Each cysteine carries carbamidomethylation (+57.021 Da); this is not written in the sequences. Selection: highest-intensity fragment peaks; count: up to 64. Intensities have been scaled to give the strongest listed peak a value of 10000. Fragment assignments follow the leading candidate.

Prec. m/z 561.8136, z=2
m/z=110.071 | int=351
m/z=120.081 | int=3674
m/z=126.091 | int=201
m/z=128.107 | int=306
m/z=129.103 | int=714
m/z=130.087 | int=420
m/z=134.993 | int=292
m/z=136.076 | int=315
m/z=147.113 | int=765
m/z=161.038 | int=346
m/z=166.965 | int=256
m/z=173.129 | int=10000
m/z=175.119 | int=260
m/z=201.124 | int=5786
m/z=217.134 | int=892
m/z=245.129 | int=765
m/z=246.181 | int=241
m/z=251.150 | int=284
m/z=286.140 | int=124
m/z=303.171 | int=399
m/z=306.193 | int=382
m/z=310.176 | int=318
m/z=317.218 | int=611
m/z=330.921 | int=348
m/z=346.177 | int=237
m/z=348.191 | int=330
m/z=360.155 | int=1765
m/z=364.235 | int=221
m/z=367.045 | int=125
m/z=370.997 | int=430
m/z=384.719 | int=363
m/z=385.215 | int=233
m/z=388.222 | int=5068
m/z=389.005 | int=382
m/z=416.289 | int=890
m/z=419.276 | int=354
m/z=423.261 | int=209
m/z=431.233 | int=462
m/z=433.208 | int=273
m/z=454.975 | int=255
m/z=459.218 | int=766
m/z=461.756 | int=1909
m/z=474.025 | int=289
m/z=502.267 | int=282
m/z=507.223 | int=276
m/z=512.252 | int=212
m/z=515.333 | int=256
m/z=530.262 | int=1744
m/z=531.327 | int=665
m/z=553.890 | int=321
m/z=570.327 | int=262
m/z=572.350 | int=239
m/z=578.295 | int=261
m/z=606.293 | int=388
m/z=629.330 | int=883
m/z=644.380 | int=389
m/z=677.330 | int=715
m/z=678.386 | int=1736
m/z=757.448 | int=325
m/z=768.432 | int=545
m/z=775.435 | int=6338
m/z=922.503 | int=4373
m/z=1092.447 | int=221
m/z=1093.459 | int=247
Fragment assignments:
- immonium F, 120.081
- y1-H2O, 129.103
- y1-NH3, 130.087
- y1, 147.113
- a2, 173.129
- b2, 201.124
- internal FP-CO, 217.134
- internal FP, 245.129
- y2, 246.181
- internal DVA, 286.140
- y3, 317.218
- b3, 348.191
- internal PFD, 360.155
- y7++, 388.222
- y4, 416.289
- internal FDVA, 433.208
- y8++, 461.756
- internal FPFD, 507.223
- internal PFDVA, 530.262
- internal PFDVAV, 629.330
- y6, 678.386
- y7, 775.435
- y8, 922.503
First choice: TVFPFDVAVK (confidence 99%)
Mods: none | Molecular formula: C55H83N11O14 | Calculated monoisotopic mass: 1121.6121 Da | Backbone bonds with an ion: 7 of 9 | Source protein: Trafficking protein particle complex subunit 11 (TRAPPC11, Q7Z392) | Residues: 884-893 | Measured neutral mass: 1121.613 Da | Residues the ladder does not order: T1-V2, F5-D6

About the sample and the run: Species sampled: Homo sapiens. The peptide ions were fragmented by HCD.